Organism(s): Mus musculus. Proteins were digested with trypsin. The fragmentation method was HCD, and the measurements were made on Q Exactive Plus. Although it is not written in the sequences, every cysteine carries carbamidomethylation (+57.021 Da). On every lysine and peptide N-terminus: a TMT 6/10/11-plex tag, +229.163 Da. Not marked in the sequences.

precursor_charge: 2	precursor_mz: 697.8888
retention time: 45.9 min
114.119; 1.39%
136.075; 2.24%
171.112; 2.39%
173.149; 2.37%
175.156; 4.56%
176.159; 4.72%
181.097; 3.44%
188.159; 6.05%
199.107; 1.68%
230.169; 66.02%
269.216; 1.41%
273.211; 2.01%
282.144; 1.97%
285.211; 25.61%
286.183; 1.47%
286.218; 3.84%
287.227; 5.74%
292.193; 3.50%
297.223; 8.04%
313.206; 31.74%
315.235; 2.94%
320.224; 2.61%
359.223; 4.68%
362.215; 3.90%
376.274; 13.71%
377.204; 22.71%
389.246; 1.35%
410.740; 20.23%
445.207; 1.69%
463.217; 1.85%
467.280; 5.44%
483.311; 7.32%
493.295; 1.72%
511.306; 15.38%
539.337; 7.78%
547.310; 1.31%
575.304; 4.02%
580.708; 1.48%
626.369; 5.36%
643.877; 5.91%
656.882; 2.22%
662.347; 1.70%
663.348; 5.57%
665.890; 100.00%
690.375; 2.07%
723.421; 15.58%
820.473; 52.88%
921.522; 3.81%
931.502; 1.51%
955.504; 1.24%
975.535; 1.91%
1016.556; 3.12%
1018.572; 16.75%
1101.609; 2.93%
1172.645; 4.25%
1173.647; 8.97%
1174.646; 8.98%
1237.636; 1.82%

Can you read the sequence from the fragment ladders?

For the precursor at m/z 697.8888 in charge state 2+, the neutral mass is 1393.763 Da.

y series, read from the C-terminus, beginning at water plus a proton (19.018):
y1 376.274: +357.256 = K(+229.16)
y2 539.337: +163.063 = Y
y3 626.369: +87.032 = S
y4 723.421: +97.052 = P
y5 820.473: +97.052 = P
y6 921.522: +101.049 = T
y7 1018.572: +97.050 = P
The gap from the last y ion to the whole peptide (MH+) is 376.20, which corresponds to M(+15.99) with the terminal +229.16

The b ions, taken from the N-terminus, build up from a proton (1.007):
b1 377.204: +376.197 = M(+15.99) with the terminal +229.16
b3 575.304: +198.100 = a gap consistent with P + T

Matched peptide: M(+15.99)PTPPSYK. Calculated mass: 1393.768 Da.

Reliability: very strong
Matched peaks:
  376.274 y_1
  539.337 y_2
  626.369 y_3
  723.421 y_4
  362.215 y_4 2+
  820.473 y_5
  410.740 y_5 2+
  921.522 y_6
  1018.572 y_7
  377.204 b_1
  575.304 b_3
  511.306 b_3-CH4SO
  955.504 b_7-CH4SO
  547.310 a_3
  665.890 parent-CH4SO 2+
  282.144 int(PPS)
  445.207 int(PPSY)
  136.075 immonium Y
  230.169 tag ion